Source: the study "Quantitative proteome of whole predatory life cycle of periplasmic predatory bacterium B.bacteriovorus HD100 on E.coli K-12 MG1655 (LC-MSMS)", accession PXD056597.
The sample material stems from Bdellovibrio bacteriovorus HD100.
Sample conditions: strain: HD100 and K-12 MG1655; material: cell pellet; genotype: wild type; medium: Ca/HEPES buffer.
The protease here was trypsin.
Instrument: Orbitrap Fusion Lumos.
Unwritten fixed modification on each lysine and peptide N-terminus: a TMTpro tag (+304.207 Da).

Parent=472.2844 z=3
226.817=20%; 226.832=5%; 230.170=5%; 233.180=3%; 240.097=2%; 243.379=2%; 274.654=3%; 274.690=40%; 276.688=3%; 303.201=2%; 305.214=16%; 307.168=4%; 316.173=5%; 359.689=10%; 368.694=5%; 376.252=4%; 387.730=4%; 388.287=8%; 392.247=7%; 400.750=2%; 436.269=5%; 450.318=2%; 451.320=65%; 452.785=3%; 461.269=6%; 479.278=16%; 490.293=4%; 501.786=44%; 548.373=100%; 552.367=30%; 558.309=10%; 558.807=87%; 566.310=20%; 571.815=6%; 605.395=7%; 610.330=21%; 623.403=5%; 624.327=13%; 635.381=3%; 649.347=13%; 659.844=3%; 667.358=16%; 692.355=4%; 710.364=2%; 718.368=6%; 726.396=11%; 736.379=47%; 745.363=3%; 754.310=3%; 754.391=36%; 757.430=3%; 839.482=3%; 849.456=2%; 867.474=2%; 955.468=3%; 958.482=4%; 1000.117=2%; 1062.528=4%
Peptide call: SSSTSIPK (confidence 99%)
Molecular formula: C49[13C]14H109N11[15N]4O20
Error: -0.8 ppm
Share of listed intensity explained: 52%
Bonds covered: 7 of 7
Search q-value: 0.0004
Organism: Bdellovibrio bacteriovorus
Measured neutral mass: 1413.831 Da
Peak annotations: 274.690 is y2^2+, 305.214 is whole tag, 392.247 is b1, 451.320 is y1, 461.269 is b2-18, 479.278 is b2, 548.373 is y2, 566.310 is b3, 649.347 is b4-18, 667.358 is b4, 726.396 is a5, 736.379 is b5-18, 754.391 is b5, 839.482 is a6, 849.456 is b6-18, 867.474 is b6